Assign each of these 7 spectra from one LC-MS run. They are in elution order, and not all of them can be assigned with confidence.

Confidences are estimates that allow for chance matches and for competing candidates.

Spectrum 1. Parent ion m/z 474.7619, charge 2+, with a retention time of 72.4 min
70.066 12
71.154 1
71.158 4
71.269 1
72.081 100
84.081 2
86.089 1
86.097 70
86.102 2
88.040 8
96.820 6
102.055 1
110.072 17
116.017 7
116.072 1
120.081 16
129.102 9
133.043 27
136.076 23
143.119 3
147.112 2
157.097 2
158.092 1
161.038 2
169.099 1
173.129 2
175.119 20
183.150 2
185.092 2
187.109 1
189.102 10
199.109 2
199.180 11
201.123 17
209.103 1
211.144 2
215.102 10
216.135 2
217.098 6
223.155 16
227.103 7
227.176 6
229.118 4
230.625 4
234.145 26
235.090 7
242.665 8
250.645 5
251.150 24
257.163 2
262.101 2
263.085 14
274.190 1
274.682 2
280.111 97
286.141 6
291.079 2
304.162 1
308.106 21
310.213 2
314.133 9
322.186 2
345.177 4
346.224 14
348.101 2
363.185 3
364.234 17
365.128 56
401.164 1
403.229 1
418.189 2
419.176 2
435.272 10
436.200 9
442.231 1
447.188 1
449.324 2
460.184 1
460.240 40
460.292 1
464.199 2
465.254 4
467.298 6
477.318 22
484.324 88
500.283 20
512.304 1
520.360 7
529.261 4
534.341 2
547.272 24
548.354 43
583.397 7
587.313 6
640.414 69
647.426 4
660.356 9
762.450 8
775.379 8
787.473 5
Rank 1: C(cam)FGVPLVR with an M+1 precursor (prob. 80%); SPDTLFIR (prob. 15%)
Labelled peaks for the leading candidate:
- 70.066: imm. P
- 72.081: imm. V
- 86.097: imm. L/I
- 120.081: imm. F
- 129.102: int. GV-CO
- 133.043: a1
- 157.097: int. GV
- 158.092: y1-NH3
- 175.119: y1
- 183.150: int. PL-CO
- 211.144: int. PL
- 242.665: y4++
- 257.163: y2-NH3
- 274.190: y2
- 280.111: a2
- 308.106: b2
- 310.213: int. VPL
- 365.128: b3
- 436.200: a4
- 464.199: b4
- 465.254: parent-H2O++
- 467.298: y4-NH3
- 484.324: y4
- 583.397: y5
- 640.414: y6
Likely interfering peptide: HILIAVDLSPESK (3+, m/z 474.60): y1 147.112, y2 234.145, b2 251.150, y3 363.185, b3 364.234, y4 460.240, b4 477.318, y5 547.272, b5 548.354, b6 647.426, y6 660.356, b7 762.450, y7 775.379

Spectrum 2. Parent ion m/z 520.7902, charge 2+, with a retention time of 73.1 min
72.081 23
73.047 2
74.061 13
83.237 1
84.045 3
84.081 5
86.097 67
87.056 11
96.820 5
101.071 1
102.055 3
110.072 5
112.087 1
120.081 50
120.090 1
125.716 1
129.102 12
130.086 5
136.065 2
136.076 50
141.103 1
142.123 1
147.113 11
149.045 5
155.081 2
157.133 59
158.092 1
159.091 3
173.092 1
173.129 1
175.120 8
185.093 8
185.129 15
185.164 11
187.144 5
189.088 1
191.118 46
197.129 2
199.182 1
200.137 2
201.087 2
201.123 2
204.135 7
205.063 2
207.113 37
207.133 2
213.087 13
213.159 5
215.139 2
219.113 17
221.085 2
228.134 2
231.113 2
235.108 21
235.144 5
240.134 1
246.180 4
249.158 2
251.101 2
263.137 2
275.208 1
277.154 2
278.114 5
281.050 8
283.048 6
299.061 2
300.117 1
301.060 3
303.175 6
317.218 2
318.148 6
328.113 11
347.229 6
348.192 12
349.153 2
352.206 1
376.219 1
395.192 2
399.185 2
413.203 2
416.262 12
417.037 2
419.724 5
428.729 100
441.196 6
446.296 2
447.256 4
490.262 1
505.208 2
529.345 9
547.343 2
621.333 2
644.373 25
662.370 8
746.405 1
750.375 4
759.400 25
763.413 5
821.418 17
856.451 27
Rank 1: ALPDDLLQR (prob. 99%)
Share of listed intensity explained: 42%
Labelled peaks:
- 84.045: imm. Q-NH3
- 86.097: imm. L/I
- 101.071: imm. Q
- 112.087: imm. R-NH3
- 157.133: a2
- 158.092: y1-NH3
- 175.120: y1
- 185.129: b2
- 303.175: y2
- 328.113: int. PDD
- 416.262: y3
- 419.724: y7-H2O++
- 428.729: y7++
- 441.196: int. LPDD
- 529.345: y4
- 644.373: y5
- 759.400: y6
- 856.451: y7
Likely interfering peptide: AYLVYNATDTVTVK (3+, m/z 519.94): y1 147.113, b2 235.108, y2 246.180, y3 347.229, b3 348.192, y4 446.296, y5 547.343, y6 662.370

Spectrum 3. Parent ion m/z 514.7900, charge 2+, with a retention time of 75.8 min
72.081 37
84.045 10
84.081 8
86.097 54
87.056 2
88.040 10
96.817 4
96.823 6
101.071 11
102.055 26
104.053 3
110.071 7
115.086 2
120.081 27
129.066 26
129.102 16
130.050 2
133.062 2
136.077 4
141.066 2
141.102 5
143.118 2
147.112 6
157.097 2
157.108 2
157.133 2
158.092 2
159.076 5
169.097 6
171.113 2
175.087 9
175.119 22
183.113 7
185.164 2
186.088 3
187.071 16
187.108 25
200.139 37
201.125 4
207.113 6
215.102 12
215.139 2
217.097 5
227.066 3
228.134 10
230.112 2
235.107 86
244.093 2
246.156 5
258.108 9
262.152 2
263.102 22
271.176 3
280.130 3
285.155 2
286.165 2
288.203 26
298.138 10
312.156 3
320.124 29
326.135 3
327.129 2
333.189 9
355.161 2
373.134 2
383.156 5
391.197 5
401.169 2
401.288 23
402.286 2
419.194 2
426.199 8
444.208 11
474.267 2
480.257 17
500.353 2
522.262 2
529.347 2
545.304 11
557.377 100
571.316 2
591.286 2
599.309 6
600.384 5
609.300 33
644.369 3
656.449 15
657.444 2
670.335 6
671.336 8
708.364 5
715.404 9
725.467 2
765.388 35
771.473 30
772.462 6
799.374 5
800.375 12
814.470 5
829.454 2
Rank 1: DVVDAAVALR (prob. 99%)
Share of listed intensity explained: 21%
Labelled peaks:
- 72.081: imm. V
- 86.097: imm. L/I
- 88.040: a1
- 157.108: y1-H2O
- 158.092: y1-NH3
- 175.119: y1
- 187.108: a2
- 215.102: b2
- 258.108: int. DAA
- 271.176: y2-NH3
- 288.203: y2
- 529.347: y5
- 600.384: y6
- 670.335: b7
- 715.404: y7
- 814.470: y8

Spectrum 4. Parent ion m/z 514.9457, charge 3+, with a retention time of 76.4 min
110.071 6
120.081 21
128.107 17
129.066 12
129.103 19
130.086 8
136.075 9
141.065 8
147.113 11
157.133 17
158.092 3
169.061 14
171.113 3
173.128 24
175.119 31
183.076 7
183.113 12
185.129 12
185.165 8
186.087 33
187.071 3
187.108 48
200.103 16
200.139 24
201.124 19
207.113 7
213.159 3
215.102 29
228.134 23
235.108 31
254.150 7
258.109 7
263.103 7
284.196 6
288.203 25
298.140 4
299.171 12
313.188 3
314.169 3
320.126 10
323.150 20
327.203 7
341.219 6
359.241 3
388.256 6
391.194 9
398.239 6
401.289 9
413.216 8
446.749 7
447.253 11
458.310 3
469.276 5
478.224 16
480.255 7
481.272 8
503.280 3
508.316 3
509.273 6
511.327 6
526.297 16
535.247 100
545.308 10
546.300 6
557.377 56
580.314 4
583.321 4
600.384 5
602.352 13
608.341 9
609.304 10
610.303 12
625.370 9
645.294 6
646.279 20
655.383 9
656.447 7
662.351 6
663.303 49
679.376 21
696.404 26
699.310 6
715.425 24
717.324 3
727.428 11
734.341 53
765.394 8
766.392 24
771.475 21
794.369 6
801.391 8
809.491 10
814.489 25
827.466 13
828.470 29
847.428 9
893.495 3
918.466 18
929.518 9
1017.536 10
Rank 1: ANINIVAIAQGSSER (prob. 99%)
Share of listed intensity explained: 39%
Labelled peaks:
- 158.092: a2
- 169.061: b2-NH3
- 175.119: y1
- 186.087: b2
- 284.196: int. IVA
- 299.171: b3
- 313.188: int. IAQ
- 323.150: y6-H2O++
- 327.203: int. NIV
- 341.219: int. INI
- 391.194: y3
- 398.239: int. NIVA
- 413.216: b4
- 478.224: y4
- 509.273: y10++
- 526.297: b5
- 535.247: y5
- 608.341: b6-NH3
- 625.370: b6
- 645.294: y6-H2O
- 646.279: y6-NH3
- 663.303: y6
- 679.376: y13++
- 696.404: b7
- 717.324: y7-NH3
- 734.341: y7
- 809.491: b8
- 847.428: y8
- 918.466: y9
- 1017.536: y10
Likely interfering peptide: DVVDAAVALR (2+, m/z 514.79): b2 215.102, y2 288.203, b3 314.169, y3 359.241, y4 458.310, y6 600.384

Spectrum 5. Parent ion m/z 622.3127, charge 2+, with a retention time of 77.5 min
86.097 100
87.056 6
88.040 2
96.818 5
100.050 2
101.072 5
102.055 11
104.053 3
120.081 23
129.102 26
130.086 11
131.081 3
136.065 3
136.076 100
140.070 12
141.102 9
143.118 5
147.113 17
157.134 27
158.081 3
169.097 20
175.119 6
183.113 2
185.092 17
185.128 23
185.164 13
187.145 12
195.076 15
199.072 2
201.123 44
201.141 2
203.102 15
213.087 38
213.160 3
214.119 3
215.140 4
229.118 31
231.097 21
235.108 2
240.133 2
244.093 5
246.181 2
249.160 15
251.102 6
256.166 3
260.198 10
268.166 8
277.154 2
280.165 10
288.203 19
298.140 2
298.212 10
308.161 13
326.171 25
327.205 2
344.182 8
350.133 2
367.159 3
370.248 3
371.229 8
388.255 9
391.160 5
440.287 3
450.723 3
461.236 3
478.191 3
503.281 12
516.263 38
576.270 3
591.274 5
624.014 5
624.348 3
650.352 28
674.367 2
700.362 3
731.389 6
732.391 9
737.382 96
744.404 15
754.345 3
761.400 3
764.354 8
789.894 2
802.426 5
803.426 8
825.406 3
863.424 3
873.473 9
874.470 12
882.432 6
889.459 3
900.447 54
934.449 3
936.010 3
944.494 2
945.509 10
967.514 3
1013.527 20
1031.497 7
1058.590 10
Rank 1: ETLYSFDQLK (prob. 99%)
Share of listed intensity explained: 57%
Labelled peaks:
- 86.097: imm. L/I
- 88.040: imm. D
- 101.072: imm. Q
- 102.055: a1
- 120.081: imm. F
- 129.102: y1-H2O
- 130.086: y1-NH3
- 136.076: imm. Y
- 147.113: y1
- 187.145: int. TL-CO
- 203.102: a2
- 213.087: b2-H2O
- 215.140: int. TL
- 231.097: b2
- 235.108: int. SF
- 244.093: int. DQ
- 249.160: int. LY-CO
- 251.102: int. YS
- 260.198: y2
- 277.154: int. LY
- 326.171: b3-H2O
- 344.182: b3
- 350.133: int. SFD
- 371.229: y3-NH3
- 388.255: y3
- 391.160: int. FDQ
- 450.723: y7++
- 478.191: int. SFDQ
- 503.281: y4
- 576.270: b5-H2O
- 650.352: y5
- 737.382: y6
- 882.432: y7-H2O
- 900.447: y7
- 1013.527: y8
Likely interfering peptide: AILAAAGIAEDVK (2+, m/z 621.36): b2 185.128, y2 246.181, b3 298.212, b5 440.287, y6 674.367, y7 731.389, y8 802.426

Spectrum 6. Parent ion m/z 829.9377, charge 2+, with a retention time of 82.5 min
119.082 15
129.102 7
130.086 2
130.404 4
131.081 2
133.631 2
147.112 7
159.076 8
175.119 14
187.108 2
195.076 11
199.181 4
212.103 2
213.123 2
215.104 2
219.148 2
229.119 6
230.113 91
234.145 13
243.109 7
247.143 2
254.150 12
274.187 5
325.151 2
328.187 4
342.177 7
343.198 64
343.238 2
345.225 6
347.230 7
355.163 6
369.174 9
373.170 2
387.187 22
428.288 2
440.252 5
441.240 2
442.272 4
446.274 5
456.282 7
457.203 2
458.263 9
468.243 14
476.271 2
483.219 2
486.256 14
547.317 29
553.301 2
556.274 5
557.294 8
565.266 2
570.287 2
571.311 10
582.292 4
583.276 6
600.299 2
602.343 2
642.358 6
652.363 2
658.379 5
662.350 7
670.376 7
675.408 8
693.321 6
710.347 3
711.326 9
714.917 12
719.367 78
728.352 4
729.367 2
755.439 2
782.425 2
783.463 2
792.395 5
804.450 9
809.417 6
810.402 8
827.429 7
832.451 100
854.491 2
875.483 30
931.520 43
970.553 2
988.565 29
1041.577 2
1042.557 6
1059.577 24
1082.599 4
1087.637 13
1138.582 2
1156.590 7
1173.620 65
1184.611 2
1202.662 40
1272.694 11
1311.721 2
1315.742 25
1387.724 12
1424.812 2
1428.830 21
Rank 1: GTLDVNQVIGDTTAVR (prob. 99%)
Share of listed intensity explained: 52%
Labelled peaks:
- 131.081: a2
- 159.076: b2
- 175.119: y1
- 187.108: int. DV-CO
- 215.104: int. DV
- 229.119: int. LD
- 243.109: int. NQ
- 254.150: b3-H2O
- 274.187: y2
- 328.187: int. LDV
- 342.177: int. VNQ
- 345.225: y3
- 369.174: b4-H2O
- 387.187: b4
- 446.274: y4
- 457.203: int. DVNQ
- 458.263: a5
- 468.243: b5-H2O
- 486.256: b5
- 547.317: y5
- 582.292: b6-H2O
- 583.276: b6-NH3
- 600.299: b6
- 662.350: y6
- 710.347: b7-H2O
- 711.326: b7-NH3
- 719.367: y7
- 728.352: b7
- 809.417: b8-H2O
- 810.402: b8-NH3
- 827.429: b8
- 832.451: y8
- 931.520: y9
- 1041.577: y10-H2O
- 1042.557: y10-NH3
- 1059.577: y10
- 1156.590: y11-NH3
- 1173.620: y11
- 1272.694: y12
- 1387.724: y13
Likely interfering peptide: TQLIDVIAEKAELSK (2+, m/z 829.47): y1 147.112, b2 230.113, y2 234.145, b3 343.198, y3 347.230, b4 456.282, y4 476.271, b5 571.311, b6 670.376, y6 675.408, b7 783.463, y7 804.450, y8 875.483, y9 988.565, y10 1087.637, y11 1202.662, b12 1311.721, y12 1315.742, y13 1428.830

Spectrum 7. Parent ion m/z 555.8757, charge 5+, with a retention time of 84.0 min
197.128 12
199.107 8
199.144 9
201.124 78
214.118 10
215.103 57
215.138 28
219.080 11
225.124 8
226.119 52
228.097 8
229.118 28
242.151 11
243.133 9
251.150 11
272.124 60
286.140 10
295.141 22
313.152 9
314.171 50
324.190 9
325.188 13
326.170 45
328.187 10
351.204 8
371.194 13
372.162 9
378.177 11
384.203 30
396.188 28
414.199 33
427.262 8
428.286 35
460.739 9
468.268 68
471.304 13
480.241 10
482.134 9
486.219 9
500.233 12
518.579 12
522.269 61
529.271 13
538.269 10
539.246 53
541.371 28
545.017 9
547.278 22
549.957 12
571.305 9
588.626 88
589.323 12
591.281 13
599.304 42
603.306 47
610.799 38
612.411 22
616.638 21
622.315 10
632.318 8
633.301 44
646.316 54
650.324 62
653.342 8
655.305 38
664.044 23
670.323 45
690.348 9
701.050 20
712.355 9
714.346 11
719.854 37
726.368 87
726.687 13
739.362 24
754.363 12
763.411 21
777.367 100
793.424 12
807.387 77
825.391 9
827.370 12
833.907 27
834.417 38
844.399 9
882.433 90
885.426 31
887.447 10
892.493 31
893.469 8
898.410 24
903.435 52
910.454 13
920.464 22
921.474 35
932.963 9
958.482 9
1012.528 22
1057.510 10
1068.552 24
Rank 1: GDVVDLPAGSTPLDFAYHIHSDVGHR (prob. 99%)
Share of listed intensity explained: 46%
Labelled peaks:
- 226.119: int. PAG
- 272.124: b3
- 286.140: int. STP
- 313.152: int. PAGS
- 314.171: int. DVV
- 326.170: int. DLP
- 328.187: int. VDL
- 371.194: b4
- 414.199: int. PAGST
- 460.739: y8++
- 468.268: y4
- 480.241: y12+++
- 486.219: b5
- 518.579: y13+++
- 529.271: y9++
- 571.305: a6
- 588.626: y15+++
- 599.304: b6
- 610.799: y10++
- 622.315: y16+++
- 646.316: y11++
- 670.323: y6
- 719.854: y12++
- 726.368: y20+++
- 777.367: y13++
- 807.387: y7
- 825.391: y14-NH3++
- 833.907: y14++
- 882.433: y15++
- 903.435: y8-NH3
- 920.464: y8
- 932.963: y16++

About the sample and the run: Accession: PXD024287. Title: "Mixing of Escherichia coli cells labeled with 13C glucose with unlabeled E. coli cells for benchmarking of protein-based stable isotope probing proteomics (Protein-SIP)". The sample analysed here came from Escherichia coli. Benchmark for protein-based stable isotope probing (Protein-SIP) algorithms. Escherichia coli was grown to near-complete labeling on M9 glucose in which 1% or 10% of the glucose was single-carbon (13C2) or fully labeled (13C1-6) 13C glucose, in triplicate cultures. Labeled cells were then mixed with unlabeled cells at fixed ratios (50% to 99% unlabeled) to test quantification of partial labeling. The proteins underwent trypsin digestion. Fragmentation by HCD; spectra measured on Q Exactive Plus.